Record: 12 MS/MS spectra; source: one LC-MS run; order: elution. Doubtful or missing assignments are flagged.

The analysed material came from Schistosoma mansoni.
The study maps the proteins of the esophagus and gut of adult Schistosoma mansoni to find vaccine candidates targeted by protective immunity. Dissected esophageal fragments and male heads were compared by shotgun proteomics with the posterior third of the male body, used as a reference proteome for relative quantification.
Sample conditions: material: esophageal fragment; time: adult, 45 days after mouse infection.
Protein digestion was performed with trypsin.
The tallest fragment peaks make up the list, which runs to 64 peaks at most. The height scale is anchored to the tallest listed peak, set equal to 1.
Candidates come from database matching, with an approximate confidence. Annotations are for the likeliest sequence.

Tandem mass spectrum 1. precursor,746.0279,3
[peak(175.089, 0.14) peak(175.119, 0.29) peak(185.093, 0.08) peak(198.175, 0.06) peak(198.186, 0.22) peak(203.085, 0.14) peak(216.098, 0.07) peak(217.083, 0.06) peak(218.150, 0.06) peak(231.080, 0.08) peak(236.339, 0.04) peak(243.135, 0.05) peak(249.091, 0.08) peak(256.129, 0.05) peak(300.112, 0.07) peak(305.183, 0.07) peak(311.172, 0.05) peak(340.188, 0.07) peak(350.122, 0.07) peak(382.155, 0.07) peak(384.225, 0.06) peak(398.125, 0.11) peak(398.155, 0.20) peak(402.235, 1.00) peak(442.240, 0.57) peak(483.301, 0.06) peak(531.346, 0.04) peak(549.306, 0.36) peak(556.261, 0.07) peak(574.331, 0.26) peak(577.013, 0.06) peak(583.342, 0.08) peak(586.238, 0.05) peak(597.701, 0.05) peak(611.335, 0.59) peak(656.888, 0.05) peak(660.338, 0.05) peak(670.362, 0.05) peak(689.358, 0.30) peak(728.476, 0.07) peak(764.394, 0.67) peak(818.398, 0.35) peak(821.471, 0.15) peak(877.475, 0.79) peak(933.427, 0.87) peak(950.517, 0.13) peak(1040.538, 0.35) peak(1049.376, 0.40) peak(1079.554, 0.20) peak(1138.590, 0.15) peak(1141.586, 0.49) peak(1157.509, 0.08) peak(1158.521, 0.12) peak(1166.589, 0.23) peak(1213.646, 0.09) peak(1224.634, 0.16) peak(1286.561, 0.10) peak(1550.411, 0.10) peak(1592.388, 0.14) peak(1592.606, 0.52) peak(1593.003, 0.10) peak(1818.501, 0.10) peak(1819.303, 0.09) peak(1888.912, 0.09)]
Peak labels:
175.119 → y1 +R
574.331 → y5
689.358 → y6 +D
818.398 → y7 +E
933.427 → y8 +D
1157.509 → y10 +SH
1286.561 → y11 +E
300.112 → b2 +C[+39.9949]R
611.335 → b5 +VIV
821.471 → b7 +PL
950.517 → b8 +E
1079.554 → b9 +E
1166.589 → b10 +S
382.155 → b3-NH3
402.235 → b7-H2O^2+
583.342 → a5
1138.590 → a10
340.188 → internal-PLE
556.261 → internal-PLEES
Rank 1: C[+39.9949]RVIVPLEESHDEDAQLSR (75%)

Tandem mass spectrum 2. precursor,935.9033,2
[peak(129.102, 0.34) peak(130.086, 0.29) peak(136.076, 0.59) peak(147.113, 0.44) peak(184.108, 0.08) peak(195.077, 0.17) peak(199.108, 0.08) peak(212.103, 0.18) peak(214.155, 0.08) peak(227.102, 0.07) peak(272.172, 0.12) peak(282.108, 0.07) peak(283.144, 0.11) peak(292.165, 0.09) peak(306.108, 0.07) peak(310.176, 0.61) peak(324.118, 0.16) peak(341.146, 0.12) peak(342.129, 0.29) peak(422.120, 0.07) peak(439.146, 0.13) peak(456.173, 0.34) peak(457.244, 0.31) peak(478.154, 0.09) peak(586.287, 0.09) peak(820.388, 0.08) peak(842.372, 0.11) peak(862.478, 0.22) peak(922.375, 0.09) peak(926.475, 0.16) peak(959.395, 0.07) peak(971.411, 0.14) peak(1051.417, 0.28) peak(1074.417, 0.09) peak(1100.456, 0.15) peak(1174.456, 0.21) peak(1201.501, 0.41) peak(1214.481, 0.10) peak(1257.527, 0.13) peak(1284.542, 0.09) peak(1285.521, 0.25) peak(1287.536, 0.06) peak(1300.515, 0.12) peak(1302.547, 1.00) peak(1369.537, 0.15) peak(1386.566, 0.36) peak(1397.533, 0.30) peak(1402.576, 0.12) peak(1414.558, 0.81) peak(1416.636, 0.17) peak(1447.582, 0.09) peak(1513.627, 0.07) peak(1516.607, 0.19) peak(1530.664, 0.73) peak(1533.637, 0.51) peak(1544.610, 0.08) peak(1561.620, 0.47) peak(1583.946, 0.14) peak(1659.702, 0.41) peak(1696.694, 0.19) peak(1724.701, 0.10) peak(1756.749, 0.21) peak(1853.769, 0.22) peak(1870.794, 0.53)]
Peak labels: no ion series assigned
Rank 1: unknown

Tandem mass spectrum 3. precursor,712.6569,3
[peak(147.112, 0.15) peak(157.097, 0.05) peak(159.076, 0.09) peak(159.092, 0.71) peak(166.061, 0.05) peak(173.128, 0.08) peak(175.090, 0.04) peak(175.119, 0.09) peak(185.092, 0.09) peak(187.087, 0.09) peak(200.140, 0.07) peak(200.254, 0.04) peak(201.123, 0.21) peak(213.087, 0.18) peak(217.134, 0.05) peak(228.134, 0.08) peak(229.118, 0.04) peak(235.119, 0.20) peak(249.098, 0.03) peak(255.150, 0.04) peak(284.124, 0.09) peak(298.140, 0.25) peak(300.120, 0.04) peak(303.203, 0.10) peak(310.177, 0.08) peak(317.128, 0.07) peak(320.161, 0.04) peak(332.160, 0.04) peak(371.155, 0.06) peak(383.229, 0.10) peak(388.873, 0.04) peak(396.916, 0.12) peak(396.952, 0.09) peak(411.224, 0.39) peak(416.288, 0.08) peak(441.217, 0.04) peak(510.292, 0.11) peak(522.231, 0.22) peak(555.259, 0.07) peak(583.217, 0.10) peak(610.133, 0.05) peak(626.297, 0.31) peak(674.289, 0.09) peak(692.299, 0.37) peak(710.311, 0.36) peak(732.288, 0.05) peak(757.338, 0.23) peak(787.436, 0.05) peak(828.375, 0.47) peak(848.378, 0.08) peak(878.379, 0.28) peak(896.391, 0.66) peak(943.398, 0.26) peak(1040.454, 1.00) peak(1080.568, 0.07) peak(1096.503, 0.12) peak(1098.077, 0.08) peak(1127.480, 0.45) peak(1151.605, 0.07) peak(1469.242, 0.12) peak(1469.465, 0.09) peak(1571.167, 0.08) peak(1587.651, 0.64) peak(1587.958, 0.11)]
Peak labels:
147.112 → y1 +K
310.177 → y2 +Y
441.217 → y3 +M
555.259 → y4 +N
626.297 → y5 +A
757.338 → y6 +M
828.375 → y7 +A
943.398 → y8 +D
1040.454 → y9 +P
1127.480 → y10 +S
235.119 → b2 +PH
522.231 → b5 +SAE
710.311 → b7 +ST
896.391 → b8 +W
1096.503 → b10 +LS
848.378 → b16^2+
692.299 → b7-H2O
878.379 → b8-H2O
157.097 → internal-SP-CO
159.076 → internal-SA
173.128 → internal-LS-CO
185.092 → internal-SP
201.123 → internal-LS
213.087 → internal-PD
284.124 → internal-PDA
300.120 → internal-SPD
317.128 → internal-MAN
371.155 → internal-SPDA
159.092 → W immonium
Rank 1: PHSAESTWLSPDAMANMYK (99%)
Modifications: none | Molecular formula: C93H138N24O30S2 | Explained intensity: 66% | Cleavages seen: 14 of 18 | Order not shown by the fragments: P1-H2, S3-E5, S6-T7

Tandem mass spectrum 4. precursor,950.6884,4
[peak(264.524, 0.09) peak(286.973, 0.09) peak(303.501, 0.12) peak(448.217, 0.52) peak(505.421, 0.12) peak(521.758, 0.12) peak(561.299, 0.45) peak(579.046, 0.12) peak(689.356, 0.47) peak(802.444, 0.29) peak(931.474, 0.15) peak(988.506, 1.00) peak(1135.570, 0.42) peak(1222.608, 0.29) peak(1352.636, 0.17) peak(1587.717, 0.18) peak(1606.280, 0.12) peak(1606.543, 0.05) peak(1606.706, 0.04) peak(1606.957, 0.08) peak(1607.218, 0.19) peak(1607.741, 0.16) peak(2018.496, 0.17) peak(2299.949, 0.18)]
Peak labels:
448.217 → y4
561.299 → y5 +I
689.356 → y6 +Q
802.444 → y7 +I
931.474 → y8 +E
988.506 → y9 +G
1135.570 → y10 +F
1222.608 → y11 +S
Rank 1: TQMAC[+57.0215]GGSVQTTVHGLSDNALGTC[+57.0215]ESFGEIQIGSER as its M+2 isotope (55%)

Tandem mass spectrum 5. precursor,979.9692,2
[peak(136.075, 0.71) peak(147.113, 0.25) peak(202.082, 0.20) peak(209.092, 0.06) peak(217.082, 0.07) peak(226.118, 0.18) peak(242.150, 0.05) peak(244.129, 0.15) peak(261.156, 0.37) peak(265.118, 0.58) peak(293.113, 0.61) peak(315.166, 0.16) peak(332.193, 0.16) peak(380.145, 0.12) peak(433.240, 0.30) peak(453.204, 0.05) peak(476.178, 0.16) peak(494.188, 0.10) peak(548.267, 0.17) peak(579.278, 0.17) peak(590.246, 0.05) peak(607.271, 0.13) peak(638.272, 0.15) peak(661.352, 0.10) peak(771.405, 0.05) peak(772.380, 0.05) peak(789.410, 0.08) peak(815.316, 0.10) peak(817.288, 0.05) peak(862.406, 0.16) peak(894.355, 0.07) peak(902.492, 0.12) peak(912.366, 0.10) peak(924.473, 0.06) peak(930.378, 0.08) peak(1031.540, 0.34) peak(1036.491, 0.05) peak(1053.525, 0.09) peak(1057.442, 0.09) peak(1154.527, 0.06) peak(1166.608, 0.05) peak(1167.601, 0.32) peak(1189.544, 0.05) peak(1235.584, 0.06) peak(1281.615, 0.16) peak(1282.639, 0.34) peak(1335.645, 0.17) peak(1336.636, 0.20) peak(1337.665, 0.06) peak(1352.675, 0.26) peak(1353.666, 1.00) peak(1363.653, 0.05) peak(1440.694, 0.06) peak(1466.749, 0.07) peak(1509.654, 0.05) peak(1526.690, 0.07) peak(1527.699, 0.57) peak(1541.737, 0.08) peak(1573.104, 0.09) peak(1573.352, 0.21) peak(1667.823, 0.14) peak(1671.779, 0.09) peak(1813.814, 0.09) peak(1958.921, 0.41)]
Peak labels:
147.113 → y1 +K
261.156 → y2 +N
332.193 → y3 +A
433.240 → y4 +T
548.267 → y5 +D
661.352 → y6 +L
789.410 → y7 +Q
902.492 → y8 +I
1053.525 → y9 +E[+21.9819]
1166.608 → y10 +L
1352.675 → y12 +AD
293.113 → b2 +YE
380.145 → b3 +S
494.188 → b4 +N
607.271 → b5 +I
1057.442 → b9
1526.690 → b13
244.129 → y2-NH3
315.166 → y3-NH3
771.405 → y7-H2O
772.380 → y7-NH3
1036.491 → y9-NH3
1335.645 → y12-NH3
476.178 → b4-H2O
590.246 → b5-NH3
265.118 → a2
579.278 → a5
1958.921 → precursor
202.082 → internal-SN
217.082 → internal-ES
242.150 → internal-IQ
136.075 → Y immonium
Rank 1: YESNIADLEIQLDTANK with a sodium ion in place of a proton (+21.982 Da) (unlocalised) (90%)

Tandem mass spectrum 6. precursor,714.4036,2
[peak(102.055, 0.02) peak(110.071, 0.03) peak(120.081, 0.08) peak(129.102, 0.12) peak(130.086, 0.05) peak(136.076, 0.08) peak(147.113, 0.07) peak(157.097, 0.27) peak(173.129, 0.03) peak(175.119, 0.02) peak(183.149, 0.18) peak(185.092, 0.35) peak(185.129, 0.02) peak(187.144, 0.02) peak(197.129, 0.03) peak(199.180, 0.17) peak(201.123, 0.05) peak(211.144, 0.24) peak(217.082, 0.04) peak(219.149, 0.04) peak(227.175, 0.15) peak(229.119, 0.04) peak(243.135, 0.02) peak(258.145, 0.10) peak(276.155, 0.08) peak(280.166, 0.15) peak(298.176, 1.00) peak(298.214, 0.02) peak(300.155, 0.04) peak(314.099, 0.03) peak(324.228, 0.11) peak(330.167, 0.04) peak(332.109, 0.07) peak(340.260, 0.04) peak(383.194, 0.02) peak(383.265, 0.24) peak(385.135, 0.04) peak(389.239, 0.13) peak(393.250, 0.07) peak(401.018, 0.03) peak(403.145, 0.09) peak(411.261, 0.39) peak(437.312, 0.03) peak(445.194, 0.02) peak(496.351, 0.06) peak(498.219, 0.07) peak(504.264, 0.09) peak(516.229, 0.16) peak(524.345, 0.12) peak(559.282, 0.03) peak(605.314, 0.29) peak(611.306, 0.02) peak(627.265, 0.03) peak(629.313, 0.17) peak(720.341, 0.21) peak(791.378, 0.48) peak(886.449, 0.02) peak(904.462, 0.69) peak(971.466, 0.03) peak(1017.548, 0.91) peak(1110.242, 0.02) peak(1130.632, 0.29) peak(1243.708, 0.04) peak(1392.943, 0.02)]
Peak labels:
147.113 → y1 +K
276.155 → y2 +E
389.239 → y3 +I
504.264 → y4 +D
605.314 → y5 +T
720.341 → y6 +D
791.378 → y7 +A
904.462 → y8 +L
1017.548 → y9 +I
1130.632 → y10 +I
1243.708 → y11 +L
185.092 → b2 +SP
298.176 → b3 +L
411.261 → b4 +I
524.345 → b5 +I
129.102 → y1-H2O
130.086 → y1-NH3
258.145 → y2-H2O
886.449 → y8-H2O
280.166 → b3-H2O
393.250 → b4-H2O
157.097 → a2
383.265 → a4
496.351 → a5
183.149 → internal-PL-CO
185.129 → internal-LA
199.180 → internal-LI-CO
201.123 → internal-DI-CO
211.144 → internal-PL
217.082 → internal-DT
227.175 → internal-LI
229.119 → internal-DI
243.135 → internal-IE
298.214 → internal-ILA
300.155 → internal-LAD
314.099 → internal-DTD-H2O
324.228 → internal-PLI
330.167 → internal-TDI
332.109 → internal-DTD
340.260 → internal-LII
403.145 → internal-ADTD
437.312 → internal-PLII
445.194 → internal-DTDI
102.055 → E immonium
Rank 1: SPLIILADTDIEK (75%)

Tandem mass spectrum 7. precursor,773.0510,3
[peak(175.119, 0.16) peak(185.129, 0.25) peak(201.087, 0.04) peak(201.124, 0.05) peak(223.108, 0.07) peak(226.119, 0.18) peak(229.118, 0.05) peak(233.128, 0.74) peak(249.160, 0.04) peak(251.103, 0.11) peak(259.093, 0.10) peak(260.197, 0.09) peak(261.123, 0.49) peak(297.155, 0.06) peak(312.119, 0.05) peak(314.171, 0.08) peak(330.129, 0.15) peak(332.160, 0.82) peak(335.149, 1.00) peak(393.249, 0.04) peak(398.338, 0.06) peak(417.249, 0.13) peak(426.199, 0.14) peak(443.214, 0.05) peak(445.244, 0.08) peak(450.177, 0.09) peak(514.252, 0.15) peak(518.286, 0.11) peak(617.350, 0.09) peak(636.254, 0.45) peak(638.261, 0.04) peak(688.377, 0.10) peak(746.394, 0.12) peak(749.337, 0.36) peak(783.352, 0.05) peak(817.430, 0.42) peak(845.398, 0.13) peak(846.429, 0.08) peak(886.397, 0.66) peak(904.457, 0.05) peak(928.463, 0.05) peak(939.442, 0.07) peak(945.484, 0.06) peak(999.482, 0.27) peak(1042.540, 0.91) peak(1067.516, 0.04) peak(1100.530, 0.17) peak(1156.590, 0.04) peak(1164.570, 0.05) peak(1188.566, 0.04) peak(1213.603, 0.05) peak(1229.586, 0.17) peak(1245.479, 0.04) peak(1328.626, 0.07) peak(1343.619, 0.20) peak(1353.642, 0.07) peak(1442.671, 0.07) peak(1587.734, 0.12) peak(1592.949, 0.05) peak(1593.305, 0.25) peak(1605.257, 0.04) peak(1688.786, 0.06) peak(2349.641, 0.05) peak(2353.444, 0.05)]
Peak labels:
175.119 → y1 +R
335.149 → y2 +C[+57.0215]
450.177 → y3 +D
636.254 → y4 +W
749.337 → y5 +I
886.397 → y6 +H
999.482 → y7 +I
1100.530 → y8 +T
1343.619 → y10 +DQ
1442.671 → y11 +V
185.129 → b2 +LA
445.244 → b4 +PY
417.249 → a4
332.160 → internal-APY
Rank 1: LAPYAITGSVDQTIHIWDC[+57.0215]R as its M+1 isotope (80%); LAPYAITGSVDQ[+0.9840]TIHIWDC[+57.0215]R (5%)
The extra dalton could be deamidation or an isotope peak.

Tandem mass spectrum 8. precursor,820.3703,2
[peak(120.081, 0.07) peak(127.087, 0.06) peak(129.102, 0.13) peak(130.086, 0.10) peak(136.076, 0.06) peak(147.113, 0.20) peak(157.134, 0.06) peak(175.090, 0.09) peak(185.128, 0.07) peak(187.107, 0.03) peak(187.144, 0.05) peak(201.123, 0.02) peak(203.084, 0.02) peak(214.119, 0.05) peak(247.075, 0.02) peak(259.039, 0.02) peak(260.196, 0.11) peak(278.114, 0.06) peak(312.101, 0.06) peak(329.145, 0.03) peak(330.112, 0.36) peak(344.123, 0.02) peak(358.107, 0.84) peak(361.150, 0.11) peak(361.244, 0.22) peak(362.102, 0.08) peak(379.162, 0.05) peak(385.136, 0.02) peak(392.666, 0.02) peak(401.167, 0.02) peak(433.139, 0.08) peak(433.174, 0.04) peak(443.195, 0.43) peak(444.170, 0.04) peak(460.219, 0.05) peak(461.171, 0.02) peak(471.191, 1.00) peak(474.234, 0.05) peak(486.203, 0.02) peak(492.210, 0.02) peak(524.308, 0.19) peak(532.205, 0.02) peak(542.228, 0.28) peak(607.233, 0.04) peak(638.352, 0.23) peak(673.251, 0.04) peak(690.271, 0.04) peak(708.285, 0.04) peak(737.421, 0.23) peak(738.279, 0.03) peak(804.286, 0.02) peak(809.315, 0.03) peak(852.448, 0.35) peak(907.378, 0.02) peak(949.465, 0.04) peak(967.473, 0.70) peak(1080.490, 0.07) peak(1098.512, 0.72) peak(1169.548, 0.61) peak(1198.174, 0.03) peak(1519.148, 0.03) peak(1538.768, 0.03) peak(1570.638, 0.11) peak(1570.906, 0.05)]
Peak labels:
147.113 → y1 +K
260.196 → y2 +I
361.244 → y3 +T
524.308 → y4 +Y
638.352 → y5 +N
737.421 → y6 +V
852.448 → y7 +D
967.473 → y8 +D
1098.512 → y9 +M
1169.548 → y10 +A
259.039 → b2 +C[+39.9949]D
358.107 → b3 +V
471.191 → b4 +L
542.228 → b5 +A
129.102 → y1-H2O
130.086 → y1-NH3
949.465 → y8-H2O
330.112 → a3
443.195 → a4
157.134 → internal-LA-CO
175.090 → internal-AM-CO
185.128 → internal-LA
203.084 → internal-AM
214.119 → internal-VN
247.075 → internal-MD
278.114 → internal-NY
329.145 → internal-DVN
361.150 → internal-NYT-H2O
362.102 → internal-MDD
379.162 → internal-NYT
433.139 → internal-AMDD
444.170 → internal-DDVN
461.171 → internal-MDDV
492.210 → internal-DVNY
136.076 → Y immonium
Rank 1: C[+39.9949]DVLAMDDVNYTIK (75%)

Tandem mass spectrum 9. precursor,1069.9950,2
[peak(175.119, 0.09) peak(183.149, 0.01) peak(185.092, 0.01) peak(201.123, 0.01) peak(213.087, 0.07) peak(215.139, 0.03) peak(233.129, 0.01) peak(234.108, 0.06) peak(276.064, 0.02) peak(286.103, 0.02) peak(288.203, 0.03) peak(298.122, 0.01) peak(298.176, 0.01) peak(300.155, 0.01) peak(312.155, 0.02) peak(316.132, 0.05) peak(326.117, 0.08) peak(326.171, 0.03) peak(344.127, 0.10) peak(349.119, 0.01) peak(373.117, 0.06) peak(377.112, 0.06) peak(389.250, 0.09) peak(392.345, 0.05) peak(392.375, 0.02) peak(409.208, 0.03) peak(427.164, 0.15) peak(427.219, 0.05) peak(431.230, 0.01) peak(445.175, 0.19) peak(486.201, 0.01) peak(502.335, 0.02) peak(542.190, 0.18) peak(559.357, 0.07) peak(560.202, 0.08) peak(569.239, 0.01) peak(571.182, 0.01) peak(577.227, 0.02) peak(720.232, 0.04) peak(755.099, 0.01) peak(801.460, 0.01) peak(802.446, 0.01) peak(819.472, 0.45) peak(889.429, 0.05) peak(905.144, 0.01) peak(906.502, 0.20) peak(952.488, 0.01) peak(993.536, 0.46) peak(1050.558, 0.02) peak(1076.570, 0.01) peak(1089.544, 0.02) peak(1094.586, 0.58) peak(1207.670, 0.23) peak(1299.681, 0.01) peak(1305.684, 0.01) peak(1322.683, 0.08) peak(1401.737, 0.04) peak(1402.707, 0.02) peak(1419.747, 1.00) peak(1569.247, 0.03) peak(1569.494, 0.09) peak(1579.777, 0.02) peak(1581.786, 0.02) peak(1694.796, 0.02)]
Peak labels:
175.119 → y1 +R
288.203 → y2 +L
389.250 → y3 +T
502.335 → y4 +L
559.357 → y5 +G
819.472 → y7 +PY
906.502 → y8 +S
993.536 → y9 +S
1094.586 → y10 +T
1207.670 → y11 +L
1322.683 → y12 +D
1419.747 → y13 +P
1579.777 → y14 +C[+57.0215]
1694.796 → y15 +D
344.127 → b3 +C[+39.9949]SI
445.175 → b4 +T
560.202 → b5 +D
720.232 → b6 +C[+57.0215]
801.460 → y7-H2O
802.446 → y7-NH3
1076.570 → y10-H2O
1401.737 → y13-H2O
889.429 → y16-H2O^2+
326.117 → b3-H2O
427.164 → b4-H2O
542.190 → b5-H2O
316.132 → a3
185.092 → internal-SP
201.123 → internal-SI
213.087 → internal-PD
215.139 → internal-IT
276.064 → internal-DC[+57.0215]
326.171 → internal-PDL
373.117 → internal-DC[+57.0215]P
377.112 → internal-TDC[+57.0215]
427.219 → internal-PDLT
431.230 → internal-PYGL
486.201 → internal-C[+57.0215]PDL
Rank 1: C[+39.9949]SITDC[+57.0215]PDLTSSPYGLTLR (70%)

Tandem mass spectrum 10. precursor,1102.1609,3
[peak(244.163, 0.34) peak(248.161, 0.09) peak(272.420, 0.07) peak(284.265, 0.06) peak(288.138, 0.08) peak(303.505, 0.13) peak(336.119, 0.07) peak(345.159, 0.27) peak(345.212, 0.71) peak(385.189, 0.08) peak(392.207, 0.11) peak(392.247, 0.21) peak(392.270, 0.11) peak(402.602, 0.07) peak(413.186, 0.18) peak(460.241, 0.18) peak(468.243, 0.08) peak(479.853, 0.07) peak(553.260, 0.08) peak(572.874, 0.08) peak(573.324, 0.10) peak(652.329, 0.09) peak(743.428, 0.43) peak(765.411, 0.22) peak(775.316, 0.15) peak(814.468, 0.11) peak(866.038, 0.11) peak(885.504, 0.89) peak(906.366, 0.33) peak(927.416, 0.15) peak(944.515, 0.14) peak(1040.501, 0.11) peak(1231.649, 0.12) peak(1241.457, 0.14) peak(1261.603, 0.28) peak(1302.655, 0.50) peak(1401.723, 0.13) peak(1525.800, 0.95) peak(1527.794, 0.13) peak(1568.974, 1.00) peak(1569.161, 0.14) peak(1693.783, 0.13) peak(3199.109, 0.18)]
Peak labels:
248.161 → y2 +TK
345.212 → y3 +P
460.241 → y4 +D
573.324 → y5 +I
743.428 → y7 +GI
814.468 → y8 +A
1302.655 → y12
1401.723 → y13 +V
288.138 → b2 +[+57.0215]-VM
345.159 → b3 +G
775.316 → b7
906.366 → b8 +M
1241.457 → b11 +GYD
336.119 → internal-GYD
Rank 1: [+57.0215]-VMGMGQNMGYDAQNDAYVDMIEAGIIDPTK (40%)

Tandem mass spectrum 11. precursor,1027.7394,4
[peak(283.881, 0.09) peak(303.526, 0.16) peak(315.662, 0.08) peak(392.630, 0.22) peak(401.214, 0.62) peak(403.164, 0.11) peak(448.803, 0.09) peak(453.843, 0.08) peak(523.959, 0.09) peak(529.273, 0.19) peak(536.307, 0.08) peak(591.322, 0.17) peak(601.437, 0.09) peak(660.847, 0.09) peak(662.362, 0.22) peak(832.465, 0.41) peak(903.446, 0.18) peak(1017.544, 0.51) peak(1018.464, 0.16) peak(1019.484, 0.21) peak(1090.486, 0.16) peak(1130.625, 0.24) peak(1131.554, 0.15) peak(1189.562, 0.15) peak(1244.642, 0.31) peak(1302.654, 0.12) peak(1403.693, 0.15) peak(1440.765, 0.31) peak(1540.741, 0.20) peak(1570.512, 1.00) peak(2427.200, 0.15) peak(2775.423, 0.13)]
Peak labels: no ion series assigned
Rank 1: no reliable match

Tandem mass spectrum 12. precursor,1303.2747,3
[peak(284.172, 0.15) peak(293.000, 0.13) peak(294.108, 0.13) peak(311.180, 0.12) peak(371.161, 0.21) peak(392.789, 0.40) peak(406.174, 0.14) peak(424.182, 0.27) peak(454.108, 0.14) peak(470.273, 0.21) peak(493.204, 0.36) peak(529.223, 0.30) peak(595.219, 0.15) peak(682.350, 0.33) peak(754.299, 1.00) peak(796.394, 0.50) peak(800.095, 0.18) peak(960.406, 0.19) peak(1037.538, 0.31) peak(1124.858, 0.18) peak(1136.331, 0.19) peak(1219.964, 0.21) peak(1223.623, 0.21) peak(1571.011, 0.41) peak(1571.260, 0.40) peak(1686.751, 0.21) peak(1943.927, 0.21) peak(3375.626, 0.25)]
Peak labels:
284.172 → y2 +HK
470.273 → y4 +SV
682.350 → y6 +PD
796.394 → y7 +N
1037.538 → y9 +LQ
1223.623 → y10 +W
1943.927 → y16
424.182 → b4-NH3
754.299 → b7-NH3
529.223 → internal-PTSNE
Rank 1: QNPTSNEPFLNGTSSNYLEDIYEAWLQNPDSVHK (60%)